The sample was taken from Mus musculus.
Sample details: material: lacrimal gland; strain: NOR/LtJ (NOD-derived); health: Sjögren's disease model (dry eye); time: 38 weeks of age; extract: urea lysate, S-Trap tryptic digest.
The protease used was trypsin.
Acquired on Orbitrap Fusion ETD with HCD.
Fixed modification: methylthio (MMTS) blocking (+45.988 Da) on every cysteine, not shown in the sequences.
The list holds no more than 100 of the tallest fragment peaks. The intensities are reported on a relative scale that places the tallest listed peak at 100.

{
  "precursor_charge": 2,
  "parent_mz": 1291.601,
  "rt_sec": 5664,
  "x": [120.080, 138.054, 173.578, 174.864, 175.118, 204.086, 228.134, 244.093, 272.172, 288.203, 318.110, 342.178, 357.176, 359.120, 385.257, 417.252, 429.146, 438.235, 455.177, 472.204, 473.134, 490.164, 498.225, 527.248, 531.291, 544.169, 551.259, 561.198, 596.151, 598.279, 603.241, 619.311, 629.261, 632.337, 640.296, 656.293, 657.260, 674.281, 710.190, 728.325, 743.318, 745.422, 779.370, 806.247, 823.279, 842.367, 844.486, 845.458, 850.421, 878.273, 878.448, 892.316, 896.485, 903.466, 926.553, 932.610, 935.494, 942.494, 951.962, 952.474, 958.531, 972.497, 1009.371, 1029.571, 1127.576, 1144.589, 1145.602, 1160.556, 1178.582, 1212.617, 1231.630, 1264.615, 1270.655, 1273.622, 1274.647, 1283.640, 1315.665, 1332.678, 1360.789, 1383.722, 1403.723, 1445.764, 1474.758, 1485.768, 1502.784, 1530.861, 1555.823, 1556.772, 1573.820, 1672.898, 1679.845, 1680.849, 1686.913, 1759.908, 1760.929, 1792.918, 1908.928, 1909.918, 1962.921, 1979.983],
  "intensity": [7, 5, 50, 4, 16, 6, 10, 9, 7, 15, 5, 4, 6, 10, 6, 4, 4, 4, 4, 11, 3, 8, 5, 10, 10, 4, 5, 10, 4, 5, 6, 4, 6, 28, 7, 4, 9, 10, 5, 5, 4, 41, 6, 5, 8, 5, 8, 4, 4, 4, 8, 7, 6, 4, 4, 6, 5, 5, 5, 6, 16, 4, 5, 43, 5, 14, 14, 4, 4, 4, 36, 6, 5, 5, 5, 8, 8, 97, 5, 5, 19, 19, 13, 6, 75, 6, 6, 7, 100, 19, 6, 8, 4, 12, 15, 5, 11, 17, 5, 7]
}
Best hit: LNEDMACSVAGITSDANVLTNELR
Match confidence: firm
Formula: C104H176N30O40S3; Intensity explained: 66%; Bonds covered: 22 of 23; Source protein: Proteasome subunit alpha type-4 (Psma4, Q9R1P0); Location: 68-91; Organism: Mus musculus; Stretches of unproven order: L1-N2
Labelled peaks:
1573.820: y15
1332.678: y12
1502.784: y14
1029.571: y9
745.422: y6
1231.630: y11
632.337: y5
1445.764: y13
1672.898: y16
1909.918: y18 iso1
175.118: y1
958.531: y8
288.203: y2
1145.602: y10 iso1
1144.589: y10
1759.908: y17
1908.928: y18
472.204: b4
674.281: b6
531.291: y4
359.120: int(NED)
228.134: b2
657.260: b6-17
244.093: int(NE)
844.486: y7
823.279: b7
490.164: int(NEDM)
1315.665: y12-17
1979.983: y19
1556.772: y15-17
357.176: b3
1485.768: y14-17
1555.823: y15-18
603.241: b5
318.110: int(DMA)
806.247: b7-17
1127.576: y10-17
1009.371: b9
1962.921: y19-17
455.177: b4-17
417.252: y3